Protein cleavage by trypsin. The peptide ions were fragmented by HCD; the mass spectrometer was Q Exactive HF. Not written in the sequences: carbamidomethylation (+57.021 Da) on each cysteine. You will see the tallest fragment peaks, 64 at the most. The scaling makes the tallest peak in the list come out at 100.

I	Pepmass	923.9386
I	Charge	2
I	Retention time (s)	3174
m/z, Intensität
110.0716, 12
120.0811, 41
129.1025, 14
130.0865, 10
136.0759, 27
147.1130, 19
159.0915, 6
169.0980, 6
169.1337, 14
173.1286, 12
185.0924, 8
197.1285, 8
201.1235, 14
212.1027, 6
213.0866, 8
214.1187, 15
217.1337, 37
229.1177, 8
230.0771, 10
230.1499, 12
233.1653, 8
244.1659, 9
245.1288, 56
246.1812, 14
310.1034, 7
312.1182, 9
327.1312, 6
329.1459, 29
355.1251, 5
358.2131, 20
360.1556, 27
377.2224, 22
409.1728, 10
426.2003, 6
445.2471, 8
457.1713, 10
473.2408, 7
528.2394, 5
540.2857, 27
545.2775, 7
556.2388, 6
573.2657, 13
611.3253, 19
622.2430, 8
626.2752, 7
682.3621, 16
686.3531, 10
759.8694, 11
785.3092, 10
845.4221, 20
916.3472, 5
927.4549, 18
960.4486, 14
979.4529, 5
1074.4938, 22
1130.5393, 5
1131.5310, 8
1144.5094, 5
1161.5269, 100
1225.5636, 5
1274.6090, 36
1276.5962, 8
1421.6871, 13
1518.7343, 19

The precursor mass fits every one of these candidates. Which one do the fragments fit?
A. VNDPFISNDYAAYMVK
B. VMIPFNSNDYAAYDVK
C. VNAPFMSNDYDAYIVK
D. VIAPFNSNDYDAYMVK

A fits best.

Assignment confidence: 0.99
Ions assigned:
* 120.0811 = imm(F)
* 129.1025 = y1-H2O
* 130.0865 = y1-NH3
* 136.0759 = imm(Y)
* 147.1130 = y1
* 173.1286 = internal IS-CO
* 185.0924 = internal DP-CO
* 201.1235 = internal IS
* 213.0866 = internal DP
* 214.1187 = b2
* 217.1337 = internal PF-CO
* 230.0771 = internal ND
* 245.1288 = internal PF
* 246.1812 = y2
* 312.1182 = b3-NH3
* 327.1312 = internal NDP
* 329.1459 = b3
* 358.2131 = internal PFI
* 360.1556 = internal DPF
* 377.2224 = y3
* 409.1728 = b4-NH3
* 426.2003 = b4
* 445.2471 = internal PFIS
* 473.2408 = internal DPFI
* 540.2857 = y4
* 556.2388 = b5-NH3
* 573.2657 = b5
* 611.3253 = y5
* 682.3621 = y6
* 686.3531 = b6
* 759.8694 = y13++
* 845.4221 = y7
* 960.4486 = y8
* 1074.4938 = y9
* 1144.5094 = y10-NH3
* 1161.5269 = y10
* 1274.6090 = y11
* 1421.6871 = y12
* 1518.7343 = y13